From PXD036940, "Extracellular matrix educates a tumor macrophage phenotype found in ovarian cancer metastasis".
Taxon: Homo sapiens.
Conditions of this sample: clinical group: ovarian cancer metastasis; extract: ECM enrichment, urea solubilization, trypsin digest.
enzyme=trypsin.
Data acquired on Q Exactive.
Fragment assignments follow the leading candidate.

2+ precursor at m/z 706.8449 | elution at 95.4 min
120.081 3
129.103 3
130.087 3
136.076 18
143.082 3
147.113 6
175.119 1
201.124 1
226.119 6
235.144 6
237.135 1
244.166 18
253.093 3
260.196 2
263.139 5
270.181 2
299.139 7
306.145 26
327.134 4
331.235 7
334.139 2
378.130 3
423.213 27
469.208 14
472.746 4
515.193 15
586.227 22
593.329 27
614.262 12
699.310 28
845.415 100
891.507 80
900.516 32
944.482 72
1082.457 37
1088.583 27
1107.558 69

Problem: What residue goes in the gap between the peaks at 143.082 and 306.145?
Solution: Gap 163.063: tyrosine (Y), residue mass 163.063.

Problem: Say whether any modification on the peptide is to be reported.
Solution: Yes. Reportable: carbamylation on the N-terminus.

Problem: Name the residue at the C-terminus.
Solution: Lysine (K).

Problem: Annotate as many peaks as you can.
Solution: y1 at 147.113 | y2 at 260.196 | y3 at 331.235 | y5 at 593.329 | y7 at 845.415 | y7^2 at 423.213 | y8 at 944.482 | y8^2 at 472.746 | y9 at 1107.558 | b1 at 143.082 | b2 at 306.145 | b3 at 469.208 | b8 at 1082.457 | y1-H2O at 129.103 | y1-NH3 at 130.087 | YV-CO internal at 235.144 | VH internal at 237.135 | HD internal at 253.093 | YV internal at 263.139 | YY-CO internal at 299.139 | YY internal at 327.134 | FDA internal at 334.139 | DFD internal at 378.130 | HDFD internal at 515.193 | immonium F at 120.081 | immonium Y at 136.076

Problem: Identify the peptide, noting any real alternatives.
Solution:
1. (carb)-VYYVHDFDALK, 85%
2. something unlisted, 15%

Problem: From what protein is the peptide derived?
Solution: Collagen alpha-6(VI) chain (COL6A6, A6NMZ7), residues 590 to 600.